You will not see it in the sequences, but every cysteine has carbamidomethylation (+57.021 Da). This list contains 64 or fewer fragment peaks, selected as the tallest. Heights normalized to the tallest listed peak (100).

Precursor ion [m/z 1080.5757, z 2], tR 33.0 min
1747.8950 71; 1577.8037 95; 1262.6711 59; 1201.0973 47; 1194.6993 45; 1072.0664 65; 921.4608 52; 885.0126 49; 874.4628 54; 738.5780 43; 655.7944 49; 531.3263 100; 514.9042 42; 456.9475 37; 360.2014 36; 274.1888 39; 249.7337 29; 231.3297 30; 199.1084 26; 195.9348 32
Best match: AVIEGLSNNFNNKLDKEVR 0.90
Modified residues: none | Calculated monoisotopic mass: 2159.1335 Da | Precursor mass error: +1.6 ppm | Intensity explained: 48% | Bond coverage: 5 of 18 | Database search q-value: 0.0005 | Source protein: Glucose-6-phosphate isomerase (pgi, B0MH85) | Observed mass: 2159.137 Da
Marked peaks: 274.1888 y2 | 531.3263 y4 | 874.4628 y15²⁺ | 1072.0664 p-NH3²⁺ | 1262.6711 y10 | 1577.8037 y13 | 1747.8950 y15

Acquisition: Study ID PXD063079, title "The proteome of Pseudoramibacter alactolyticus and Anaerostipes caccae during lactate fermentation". The study's record names Anaerostipes caccae and Pseudoramibacter alactolyticus. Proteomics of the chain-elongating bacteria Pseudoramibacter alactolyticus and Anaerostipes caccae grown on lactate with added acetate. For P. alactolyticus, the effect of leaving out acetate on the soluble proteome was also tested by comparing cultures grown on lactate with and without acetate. Conditions of this sample: material: cells; time: mid-exponential phase. enzyme=trypsin. The mass spectrometer used was Q Exactive, with HCD as the fragmentation method.